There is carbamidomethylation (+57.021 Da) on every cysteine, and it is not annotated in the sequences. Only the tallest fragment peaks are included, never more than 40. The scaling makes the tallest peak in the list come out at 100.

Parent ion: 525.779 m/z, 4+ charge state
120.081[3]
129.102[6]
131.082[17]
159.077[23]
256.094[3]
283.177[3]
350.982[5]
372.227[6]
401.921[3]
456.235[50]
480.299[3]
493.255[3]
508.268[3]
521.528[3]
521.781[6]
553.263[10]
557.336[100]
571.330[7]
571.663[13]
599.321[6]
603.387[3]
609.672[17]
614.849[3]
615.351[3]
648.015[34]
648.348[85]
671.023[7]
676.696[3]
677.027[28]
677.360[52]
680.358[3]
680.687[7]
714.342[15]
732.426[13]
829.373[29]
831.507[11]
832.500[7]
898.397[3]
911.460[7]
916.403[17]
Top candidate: ASDN[Deamidated]DRVIDPGKVETLTIR
Confidence in the match: 0.98
Formula: C88H150N26O33
Calculated mass: 2099.0859 Da
Share of listed intensity explained: 54%
Order taken from the database: D5-I8, P10-G11, K12-V13, T15-R19
Peaks accounted for: {"131.08": "a2", "159.08": "b2", "256.09": "b3-H2O", "283.18": "int PGK", "372.23": "y3-NH3", "480.30": "y8++", "521.53": "precursor-NH3++++", "521.78": "precursor-NH3++++ 13C", "557.34": "y10++", "571.33": "y15+++", "571.66": "y15+++ 13C", "603.39": "y5", "609.67": "y16+++", "614.85": "y11++", "615.35": "y11++ 13C", "648.02": "y17+++", "677.03": "y18+++", "677.36": "y18+++ 13C", "732.43": "y6"}

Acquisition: The sample was prepared from Homo sapiens. Digestion protease: trypsin. The experiment used HCD for fragmentation.